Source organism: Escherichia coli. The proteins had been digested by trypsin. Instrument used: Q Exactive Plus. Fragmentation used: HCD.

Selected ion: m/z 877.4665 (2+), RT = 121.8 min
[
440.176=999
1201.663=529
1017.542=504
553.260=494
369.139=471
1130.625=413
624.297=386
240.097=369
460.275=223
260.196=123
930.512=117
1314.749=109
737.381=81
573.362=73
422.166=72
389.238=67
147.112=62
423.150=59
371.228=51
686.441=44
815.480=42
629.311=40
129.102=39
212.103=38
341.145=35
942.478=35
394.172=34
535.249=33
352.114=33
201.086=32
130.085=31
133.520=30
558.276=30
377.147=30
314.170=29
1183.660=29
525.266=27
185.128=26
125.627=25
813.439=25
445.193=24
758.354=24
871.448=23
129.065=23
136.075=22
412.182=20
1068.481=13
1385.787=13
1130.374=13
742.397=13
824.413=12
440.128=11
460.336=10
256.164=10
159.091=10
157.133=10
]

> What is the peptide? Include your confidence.
[Gln->pyro-Glu]-QQEALALSDELIAELK (prob. 0.99)

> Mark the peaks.
y(1) = 147.112; y(2) = 260.196; y(3) = 389.238; y(4) = 460.275; y(5) = 573.362; y(6) = 686.441; y(7) = 815.480; y(8) = 930.512; y(9) = 1017.542; y(10) = 1130.625; y(11) = 1201.663; y(12) = 1314.749; y(13) = 1385.787; b(2) = 240.097; b(3) = 369.139; b(4) = 440.176; b(5) = 553.260; b(6) = 624.297; b(7) = 737.381; b(8) = 824.413; b(10) = 1068.481; y(1)-H2O = 129.102; y(1)-NH3 = 130.085; y(3)-H2O = 371.228; y(11)-H2O = 1183.660; y(15)-NH3^2 = 813.439; b(3)-NH3 = 352.114; b(4)-H2O = 422.166; b(4)-NH3 = 423.150; b(5)-H2O = 535.249; a(2) = 212.103; a(3) = 341.145; a(4) = 412.182; a(5) = 525.266; internal-AL-CO = 157.133; internal-AL = 185.128; internal-EA = 201.086; internal-ALA = 256.164; internal-EAL = 314.170; internal-LSDE = 445.193

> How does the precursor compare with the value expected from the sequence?
A theoretical m/z of 877.4645 puts the error at +2.2 ppm.

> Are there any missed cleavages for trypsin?
None present.